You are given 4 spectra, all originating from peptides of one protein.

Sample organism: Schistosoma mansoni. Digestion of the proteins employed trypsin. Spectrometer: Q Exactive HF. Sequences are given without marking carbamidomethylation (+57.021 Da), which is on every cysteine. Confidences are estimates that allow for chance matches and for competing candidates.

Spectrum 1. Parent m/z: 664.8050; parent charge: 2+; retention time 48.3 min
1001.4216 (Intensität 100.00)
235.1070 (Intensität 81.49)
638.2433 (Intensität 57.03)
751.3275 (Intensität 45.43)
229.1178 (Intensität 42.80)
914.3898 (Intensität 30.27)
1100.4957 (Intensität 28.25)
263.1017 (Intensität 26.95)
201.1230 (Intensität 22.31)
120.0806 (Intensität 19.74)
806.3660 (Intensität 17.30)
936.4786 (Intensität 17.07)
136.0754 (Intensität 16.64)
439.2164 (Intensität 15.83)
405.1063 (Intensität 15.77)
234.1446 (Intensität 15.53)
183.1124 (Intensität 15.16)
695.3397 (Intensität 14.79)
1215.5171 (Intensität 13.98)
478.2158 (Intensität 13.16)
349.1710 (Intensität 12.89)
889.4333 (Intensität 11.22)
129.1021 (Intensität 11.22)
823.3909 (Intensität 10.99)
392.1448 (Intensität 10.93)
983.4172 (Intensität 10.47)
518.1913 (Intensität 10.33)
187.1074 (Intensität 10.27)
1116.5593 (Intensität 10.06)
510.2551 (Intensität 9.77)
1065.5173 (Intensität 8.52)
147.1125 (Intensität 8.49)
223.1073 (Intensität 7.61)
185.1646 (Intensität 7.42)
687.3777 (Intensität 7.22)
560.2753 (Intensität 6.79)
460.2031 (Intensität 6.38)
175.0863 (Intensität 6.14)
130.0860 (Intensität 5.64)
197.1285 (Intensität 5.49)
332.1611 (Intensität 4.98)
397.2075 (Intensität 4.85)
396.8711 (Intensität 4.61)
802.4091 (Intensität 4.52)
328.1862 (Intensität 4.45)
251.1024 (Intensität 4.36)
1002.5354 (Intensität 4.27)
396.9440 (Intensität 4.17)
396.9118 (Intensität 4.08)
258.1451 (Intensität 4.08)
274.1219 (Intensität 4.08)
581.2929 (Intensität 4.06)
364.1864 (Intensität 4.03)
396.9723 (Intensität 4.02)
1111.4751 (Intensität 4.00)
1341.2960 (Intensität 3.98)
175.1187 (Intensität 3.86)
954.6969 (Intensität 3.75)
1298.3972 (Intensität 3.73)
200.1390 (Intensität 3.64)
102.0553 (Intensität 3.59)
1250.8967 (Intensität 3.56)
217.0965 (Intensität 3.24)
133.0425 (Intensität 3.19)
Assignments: y1 +K = 147.11; y2 +S = 234.14; y3 +D = 349.17; y4 +E = 478.22; y5 +C = 638.24; y6 +L = 751.33; y7 +Y = 914.39; y8 +S = 1001.42; y9 +V = 1100.50; y10 +D = 1215.52; b2 +LD = 229.12; b3 +V = 328.19; y1-H2O = 129.10; y1-NH3 = 130.09; y4-H2O = 460.20; y8-H2O = 983.42; b4-H2O = 397.21; b5-H2O = 560.28; a2 = 201.12; int(VS) = 187.11; int(SY-CO) = 223.11; int(SY) = 251.10; int(LC) = 274.12; int(SYL) = 364.19; int(CED) = 405.11; int(LCED) = 518.19; E immonium = 102.06; C(cam) immonium = 133.04; Y immonium = 136.08
Proposed sequence: LDVSYLCEDSK
ID confidence: firm
Likely interfering peptide: VLNLSDNSLTPR, charge 2, m/z 664.86; its peaks: y1 = 175.12; y6 = 687.38; y7 = 802.41; y8 = 889.43; y10 = 1116.56

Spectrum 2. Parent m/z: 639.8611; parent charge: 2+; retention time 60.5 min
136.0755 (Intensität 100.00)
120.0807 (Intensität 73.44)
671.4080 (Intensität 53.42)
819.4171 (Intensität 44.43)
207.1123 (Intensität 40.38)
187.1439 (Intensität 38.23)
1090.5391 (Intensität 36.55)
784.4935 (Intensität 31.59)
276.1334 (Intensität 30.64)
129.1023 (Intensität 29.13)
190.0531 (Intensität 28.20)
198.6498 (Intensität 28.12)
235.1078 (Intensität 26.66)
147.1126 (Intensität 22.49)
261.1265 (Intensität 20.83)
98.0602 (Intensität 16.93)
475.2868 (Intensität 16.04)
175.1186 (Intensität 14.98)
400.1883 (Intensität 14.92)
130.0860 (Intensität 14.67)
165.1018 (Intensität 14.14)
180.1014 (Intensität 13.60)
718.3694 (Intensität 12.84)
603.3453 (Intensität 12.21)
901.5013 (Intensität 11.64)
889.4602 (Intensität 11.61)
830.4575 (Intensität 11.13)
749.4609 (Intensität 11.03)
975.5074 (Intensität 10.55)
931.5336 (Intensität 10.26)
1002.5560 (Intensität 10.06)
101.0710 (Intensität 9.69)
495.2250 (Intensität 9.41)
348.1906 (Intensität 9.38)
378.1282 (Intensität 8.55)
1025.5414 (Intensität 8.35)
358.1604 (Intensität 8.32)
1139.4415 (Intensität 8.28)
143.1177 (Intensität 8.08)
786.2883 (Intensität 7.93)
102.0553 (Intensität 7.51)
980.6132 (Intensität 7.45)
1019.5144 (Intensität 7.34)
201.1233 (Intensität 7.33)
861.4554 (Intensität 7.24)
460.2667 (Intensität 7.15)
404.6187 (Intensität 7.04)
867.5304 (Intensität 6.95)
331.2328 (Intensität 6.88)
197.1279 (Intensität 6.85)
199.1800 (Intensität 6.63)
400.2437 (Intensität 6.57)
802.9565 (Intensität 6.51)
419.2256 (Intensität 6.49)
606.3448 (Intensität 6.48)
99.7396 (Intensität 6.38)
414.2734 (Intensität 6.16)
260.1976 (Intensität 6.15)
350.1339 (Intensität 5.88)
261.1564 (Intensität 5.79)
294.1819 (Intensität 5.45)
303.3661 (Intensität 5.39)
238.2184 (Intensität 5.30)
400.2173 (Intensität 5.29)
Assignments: y1 +K = 147.11; y2 +N = 261.16; y4 +TL = 475.29; y6 +PV = 671.41; y7 +L = 784.49; y8 +M(+15.99) = 931.53; b2 +YA = 235.11; b3 +L = 348.19; b4 +M(+15.99) = 495.23; y1-H2O = 129.10; y1-NH3 = 130.09; y8-CH4SO = 867.53; y9-CH4SO = 980.61; a2 = 207.11; Y immonium = 136.08
Proposed sequence: YALM(+15.99)LPVTLNK
ID confidence: firm

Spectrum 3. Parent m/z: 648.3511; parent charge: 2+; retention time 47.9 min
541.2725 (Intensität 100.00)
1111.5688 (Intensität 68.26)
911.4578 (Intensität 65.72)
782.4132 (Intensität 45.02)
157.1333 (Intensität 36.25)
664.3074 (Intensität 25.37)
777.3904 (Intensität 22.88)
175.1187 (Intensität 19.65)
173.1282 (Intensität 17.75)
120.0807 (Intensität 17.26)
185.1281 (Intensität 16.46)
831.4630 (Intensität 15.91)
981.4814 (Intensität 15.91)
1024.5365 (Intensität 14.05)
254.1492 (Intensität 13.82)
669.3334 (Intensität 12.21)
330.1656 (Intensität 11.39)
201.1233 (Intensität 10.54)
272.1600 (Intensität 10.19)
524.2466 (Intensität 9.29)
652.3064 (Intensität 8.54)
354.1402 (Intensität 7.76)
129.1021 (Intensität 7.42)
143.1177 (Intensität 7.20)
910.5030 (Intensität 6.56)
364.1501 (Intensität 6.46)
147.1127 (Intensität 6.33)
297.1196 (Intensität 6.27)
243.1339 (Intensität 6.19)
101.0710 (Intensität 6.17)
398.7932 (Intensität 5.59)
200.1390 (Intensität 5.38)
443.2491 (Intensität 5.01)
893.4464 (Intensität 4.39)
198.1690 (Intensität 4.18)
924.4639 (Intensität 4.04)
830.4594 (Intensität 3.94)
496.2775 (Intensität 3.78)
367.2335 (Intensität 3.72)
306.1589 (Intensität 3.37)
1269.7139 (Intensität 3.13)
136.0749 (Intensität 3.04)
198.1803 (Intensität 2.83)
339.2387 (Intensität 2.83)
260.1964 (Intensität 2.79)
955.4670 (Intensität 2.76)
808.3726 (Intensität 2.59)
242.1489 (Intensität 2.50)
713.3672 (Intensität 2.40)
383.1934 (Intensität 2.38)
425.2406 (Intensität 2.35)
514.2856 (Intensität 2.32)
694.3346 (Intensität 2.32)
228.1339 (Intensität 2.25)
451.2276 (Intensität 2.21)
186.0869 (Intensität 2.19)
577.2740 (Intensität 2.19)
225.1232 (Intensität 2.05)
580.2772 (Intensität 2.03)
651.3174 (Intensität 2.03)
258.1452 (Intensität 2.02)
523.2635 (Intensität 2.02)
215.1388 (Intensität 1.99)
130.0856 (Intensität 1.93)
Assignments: y1 +R = 175.12; y5 = 541.27; y6 +Q = 669.33; y7 +L = 782.41; y8 +E = 911.46; y9 +I = 1024.54; y10 +S = 1111.57; b2 +AI = 185.13; b3 +S = 272.16; b5 +IE = 514.29; y5-H2O = 523.26; y5-NH3 = 524.25; y6-H2O = 651.32; y6-NH3 = 652.31; y7-NH3++ = 383.19; y8-H2O = 893.45; b3-H2O = 254.15; b4-H2O = 367.23; b5-H2O = 496.28; a2 = 157.13; int(IS-CO) = 173.13; int(IS) = 201.12; int(IE-CO) = 215.14; int(IE-H2O) = 225.12; int(LQ) = 242.15; int(IE) = 243.13; int(SIE) = 330.17; int(ISIE) = 443.25; Q immonium = 101.07
Proposed sequence: AISIELQPGPDR
ID confidence: firm

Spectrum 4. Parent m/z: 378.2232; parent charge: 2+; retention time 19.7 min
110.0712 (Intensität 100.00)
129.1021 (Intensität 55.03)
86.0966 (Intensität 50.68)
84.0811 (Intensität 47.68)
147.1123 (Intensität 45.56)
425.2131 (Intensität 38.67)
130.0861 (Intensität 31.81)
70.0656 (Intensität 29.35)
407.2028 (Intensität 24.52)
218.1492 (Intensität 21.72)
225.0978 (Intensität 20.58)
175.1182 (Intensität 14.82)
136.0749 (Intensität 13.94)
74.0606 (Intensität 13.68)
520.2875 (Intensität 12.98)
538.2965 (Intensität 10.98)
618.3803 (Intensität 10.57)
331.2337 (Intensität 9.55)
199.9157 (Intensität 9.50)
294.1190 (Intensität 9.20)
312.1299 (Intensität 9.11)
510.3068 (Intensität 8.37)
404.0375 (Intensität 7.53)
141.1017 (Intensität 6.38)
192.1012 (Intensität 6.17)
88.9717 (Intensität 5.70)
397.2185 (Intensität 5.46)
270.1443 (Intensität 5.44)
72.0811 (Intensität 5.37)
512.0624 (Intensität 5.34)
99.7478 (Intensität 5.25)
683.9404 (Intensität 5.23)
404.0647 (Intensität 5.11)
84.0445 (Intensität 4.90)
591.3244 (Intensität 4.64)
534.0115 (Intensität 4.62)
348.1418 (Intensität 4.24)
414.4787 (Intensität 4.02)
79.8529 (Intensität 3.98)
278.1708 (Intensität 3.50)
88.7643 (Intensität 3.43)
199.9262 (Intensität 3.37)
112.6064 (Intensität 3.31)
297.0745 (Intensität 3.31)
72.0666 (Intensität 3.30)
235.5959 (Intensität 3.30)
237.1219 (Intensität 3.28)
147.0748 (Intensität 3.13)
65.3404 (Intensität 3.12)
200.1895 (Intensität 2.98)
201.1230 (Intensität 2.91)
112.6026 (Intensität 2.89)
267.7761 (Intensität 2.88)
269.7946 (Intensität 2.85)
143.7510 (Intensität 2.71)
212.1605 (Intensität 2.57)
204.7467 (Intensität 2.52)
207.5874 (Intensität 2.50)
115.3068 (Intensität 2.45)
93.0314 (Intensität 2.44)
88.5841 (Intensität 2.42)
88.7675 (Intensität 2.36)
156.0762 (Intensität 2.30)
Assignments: y1 +K = 147.11; y2 +A = 218.15; y3 +L = 331.23; y6 +SSI = 618.38; b2 +HS = 225.10; b3 +S = 312.13; b4 +I = 425.21; b5 +L = 538.30; y1-H2O = 129.10; y1-NH3 = 130.09; y2-NH3 = 201.12; b3-H2O = 294.12; b4-H2O = 407.20; b5-H2O = 520.29; b6-H2O = 591.32; a4 = 397.22; K-NH3 immonium = 84.08; L/I immonium = 86.10; H immonium = 110.07
Proposed sequence: HSSILAK
ID confidence: firm

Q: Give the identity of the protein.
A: AP-2 complex subunit alpha (A0A3Q0KHN0).

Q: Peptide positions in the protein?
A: HSSILAK (608-614), AISIELQPGPDR (776-787), LDVSYLCEDSK (812-822), YALMLPVTLNK (825-835).

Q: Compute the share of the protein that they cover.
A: 4% of the sequence (41 out of 949 residues).